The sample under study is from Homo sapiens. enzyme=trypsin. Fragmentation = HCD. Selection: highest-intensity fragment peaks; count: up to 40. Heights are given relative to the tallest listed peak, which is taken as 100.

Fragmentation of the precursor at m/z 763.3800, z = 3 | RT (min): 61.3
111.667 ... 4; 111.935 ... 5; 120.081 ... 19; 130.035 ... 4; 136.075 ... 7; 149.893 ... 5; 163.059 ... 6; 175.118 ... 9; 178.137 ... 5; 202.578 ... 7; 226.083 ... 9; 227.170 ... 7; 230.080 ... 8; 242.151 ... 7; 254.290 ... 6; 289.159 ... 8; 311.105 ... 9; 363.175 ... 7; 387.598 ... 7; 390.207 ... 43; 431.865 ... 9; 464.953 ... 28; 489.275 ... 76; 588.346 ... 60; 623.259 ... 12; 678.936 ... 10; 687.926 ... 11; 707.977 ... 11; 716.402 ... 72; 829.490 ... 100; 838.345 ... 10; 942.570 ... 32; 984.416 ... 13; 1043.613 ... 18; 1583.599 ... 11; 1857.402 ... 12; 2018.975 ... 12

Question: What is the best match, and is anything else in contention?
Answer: YM[Oxidation]MNSVLENFTILQVVTNR
Probability correct: 0.90
Other candidates: YMM[Oxidation]NSVLENFTILQVVTNR 0.05

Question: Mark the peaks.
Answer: 175.118 = y1 | 289.159 = y2 | 390.207 = y3 | 489.275 = y4 | 588.346 = y5 | 716.402 = y6 | 829.490 = y7 | 942.570 = y8 | 1043.613 = y9 | 311.105 = b2 | 984.416 = b8 | 838.345 = b7-NH3 | 242.151 = int. LQ | 120.081 = imm F | 136.075 = imm Y

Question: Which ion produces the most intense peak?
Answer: Ion y7 is the peak at m/z 829.490: the last 7 residues (LQVVTNR), charge 1+.

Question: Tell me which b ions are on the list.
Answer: b2 and b8.